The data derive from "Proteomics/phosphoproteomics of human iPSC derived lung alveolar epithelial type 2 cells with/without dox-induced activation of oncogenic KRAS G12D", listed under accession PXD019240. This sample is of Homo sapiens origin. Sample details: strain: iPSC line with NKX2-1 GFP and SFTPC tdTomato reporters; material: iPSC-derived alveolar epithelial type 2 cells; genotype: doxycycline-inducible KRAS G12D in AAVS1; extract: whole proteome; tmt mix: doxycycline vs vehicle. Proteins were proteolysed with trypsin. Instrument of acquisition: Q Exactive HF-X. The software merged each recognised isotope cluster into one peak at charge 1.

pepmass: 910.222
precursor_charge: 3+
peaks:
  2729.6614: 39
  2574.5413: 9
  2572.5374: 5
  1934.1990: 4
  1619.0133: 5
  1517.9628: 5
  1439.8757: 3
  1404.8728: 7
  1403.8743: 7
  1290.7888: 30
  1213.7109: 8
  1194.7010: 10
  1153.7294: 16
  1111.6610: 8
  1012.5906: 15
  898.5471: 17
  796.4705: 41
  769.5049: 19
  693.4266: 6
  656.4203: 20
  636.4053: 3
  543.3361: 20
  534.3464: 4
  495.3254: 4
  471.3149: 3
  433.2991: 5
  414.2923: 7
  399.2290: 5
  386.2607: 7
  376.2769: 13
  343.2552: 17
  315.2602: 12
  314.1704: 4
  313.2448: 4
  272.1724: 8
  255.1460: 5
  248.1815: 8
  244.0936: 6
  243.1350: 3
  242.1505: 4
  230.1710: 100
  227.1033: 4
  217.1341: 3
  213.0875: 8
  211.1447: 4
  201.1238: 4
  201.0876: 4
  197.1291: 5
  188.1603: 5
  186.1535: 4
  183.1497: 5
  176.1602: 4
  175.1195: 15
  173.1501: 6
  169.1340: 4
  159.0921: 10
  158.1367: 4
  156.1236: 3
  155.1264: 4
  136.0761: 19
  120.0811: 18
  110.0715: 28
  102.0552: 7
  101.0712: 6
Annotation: y1 +R = 175.1195, y2 +P = 272.1724, y7 = 796.4705, y8 +K(+229.16) = 1153.7294, y9 +H = 1290.7888, y10 +I = 1403.8743, b1 +(+229.16)-I = 343.2552, b2 +A = 414.2923, b3 +E = 543.3361, b4 +L = 656.4203, b5 +L = 769.5049, b6 +E = 898.5471, b7 +N = 1012.5906, b8 +V = 1111.6610, y2-NH3 = 255.1460, b9-H2O = 1194.7010, a1 = 315.2602, internal-PV-CO = 169.1340, internal-PV = 197.1291, internal-AE = 201.0876, internal-VT = 201.1238, internal-LQ = 242.1505, internal-EL = 243.1350, internal-EN = 244.0936, internal-AEL = 314.1704, internal-HK(+229.16) = 495.3254, immonium Q = 101.0712, immonium E = 102.0552, immonium H = 110.0715, tag ion = 230.1710, y10 isotope = 1404.8728
Best hit: (+229.16)-IAELLENVTLIHK(+229.16)PVSLQPR (confidence 99%)
Modified residues: a TMT 6/10/11-plex tag on the N-terminus and a TMT 6/10/11-plex tag on K13 | Chemical formula: C119[13C]8H216N30[15N]2O33 | Calculated mass: 2727.6417 Da | Intensity explained: 66% | Bond coverage: 14 of 19 | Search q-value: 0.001 | Organism: Homo sapiens | Measured neutral mass: 2727.644 Da | Order not shown by the fragments: T9-L10, P14-Q18